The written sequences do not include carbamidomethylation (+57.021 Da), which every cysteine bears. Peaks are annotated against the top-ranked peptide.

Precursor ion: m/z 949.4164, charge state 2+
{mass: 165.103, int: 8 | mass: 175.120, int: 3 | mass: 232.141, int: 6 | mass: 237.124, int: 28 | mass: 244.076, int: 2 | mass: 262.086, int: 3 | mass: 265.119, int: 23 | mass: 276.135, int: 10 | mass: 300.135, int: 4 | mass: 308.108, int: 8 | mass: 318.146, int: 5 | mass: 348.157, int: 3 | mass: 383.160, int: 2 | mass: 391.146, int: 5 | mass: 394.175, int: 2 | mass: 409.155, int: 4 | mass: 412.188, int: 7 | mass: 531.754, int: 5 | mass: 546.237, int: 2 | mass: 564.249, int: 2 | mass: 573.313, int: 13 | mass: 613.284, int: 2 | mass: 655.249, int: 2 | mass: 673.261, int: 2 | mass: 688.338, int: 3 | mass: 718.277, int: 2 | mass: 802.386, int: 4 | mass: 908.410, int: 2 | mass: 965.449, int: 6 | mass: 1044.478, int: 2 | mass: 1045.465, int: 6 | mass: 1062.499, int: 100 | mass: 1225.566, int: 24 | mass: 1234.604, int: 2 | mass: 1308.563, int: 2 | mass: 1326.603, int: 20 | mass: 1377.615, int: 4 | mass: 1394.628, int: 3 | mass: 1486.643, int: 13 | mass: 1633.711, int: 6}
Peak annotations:
* 175.120 = y1 +R
* 232.141 = y2 +G
* 573.313 = y5 +NNI
* 688.338 = y6 +D
* 802.386 = y7 +N
* 965.449 = y8 +Y
* 1062.499 = y9 +P
* 531.754 = y9++
* 1225.566 = y10 +Y
* 613.284 = y10++
* 1326.603 = y11 +T
* 1486.643 = y12 +C
* 1633.711 = y13 +F
* 265.119 = b2 +TY
* 412.188 = b3 +F
* 673.261 = b5 +CT
* 1044.478 = y9-H2O
* 1045.465 = y9-NH3
* 394.175 = b3-H2O
* 655.249 = b5-H2O
* 237.124 = a2
* 244.076 = internal CT-H2O
* 262.086 = internal CT
* 308.108 = internal FC
* 391.146 = internal FCT-H2O
* 409.155 = internal FCT
* 718.277 = internal PYNDNN
Peptide call: TYFCTYPYNDNNIGR - high
Modified residues: only the fixed ones
Explained intensity: 86%
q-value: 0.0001
Order not shown by the fragments: T1-Y2, N11-I13

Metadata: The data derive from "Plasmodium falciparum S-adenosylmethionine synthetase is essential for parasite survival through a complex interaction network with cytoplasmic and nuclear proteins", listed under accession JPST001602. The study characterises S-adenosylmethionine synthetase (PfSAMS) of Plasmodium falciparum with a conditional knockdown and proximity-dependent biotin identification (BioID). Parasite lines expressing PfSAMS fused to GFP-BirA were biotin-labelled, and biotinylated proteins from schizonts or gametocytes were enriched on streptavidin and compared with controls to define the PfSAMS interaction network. Protease: trypsin. The spectra were recorded with HCD fragmentation.